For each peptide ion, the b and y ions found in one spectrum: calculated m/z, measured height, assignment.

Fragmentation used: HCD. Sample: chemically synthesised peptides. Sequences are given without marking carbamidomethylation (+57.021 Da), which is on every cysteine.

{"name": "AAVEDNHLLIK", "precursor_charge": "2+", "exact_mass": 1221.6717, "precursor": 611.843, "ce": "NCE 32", "peak_mz": [540.806,981.536,147.113,143.081,852.494,260.197,491.272,963.489,576.325,242.150,1080.605,373.281,737.467,850.405,486.365,623.424,737.321,1076.573,426.751,371.193,369.237,425.706,486.219,600.262,1151.642], "rel": [100.0,81.0,64.0,53.0,47.0,38.0,37.0,37.0,36.0,32.0,30.0,22.0,21.0,20.0,19.0,14.0,14.0,11.0,10.0,6.0,3.0,3.0,2.0,2.0,2.0], "assignment": ["y9++","y8","y1","b2","y7","y2","y8++","b9","y10++","b3","y9","y3","y6","b8","y4","y5","b7","b10","y7++","b4","y6++","b8++","b5","b6","y10"]}

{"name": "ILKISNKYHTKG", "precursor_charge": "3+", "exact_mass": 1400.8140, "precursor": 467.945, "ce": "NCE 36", "peak_mz": [934.474,442.241,588.330,204.134,305.182,1047.558,424.225,605.304,467.741,524.283,355.270,644.872,733.399,227.175,367.203,847.442,468.354,303.156,221.624], "rel": [100.0,77.0,63.0,53.0,51.0,47.0,45.0,42.0,33.0,32.0,29.0,21.0,19.0,17.0,17.0,17.0,7.0,4.0,3.0], "assignment": ["y8","y4","y10++","y2","y3","y9","y7++","y5","y8++","y9++","b3","y11++","y6","b2","y6++","y7","b4","y5++","y4++"]}

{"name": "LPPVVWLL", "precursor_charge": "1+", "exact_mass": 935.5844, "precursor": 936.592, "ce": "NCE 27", "peak_mz": [805.497,506.334,692.413,823.508,407.265,211.144,726.455,308.197,431.265], "rel": [100.0,90.0,82.0,39.0,26.0,17.0,13.0,8.0,3.0], "assignment": ["b7","b5","b6","y7","b4","b2","y6","b3","y3"]}

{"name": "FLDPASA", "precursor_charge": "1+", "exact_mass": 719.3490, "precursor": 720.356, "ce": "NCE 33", "peak_mz": [345.177,376.187,460.204,177.087,544.277,248.124,261.160,631.309], "rel": [100.0,30.0,14.0,13.0,13.0,11.0,10.0,7.0], "assignment": ["y4","b3","y5","y2","b5","y3","b2","b6"]}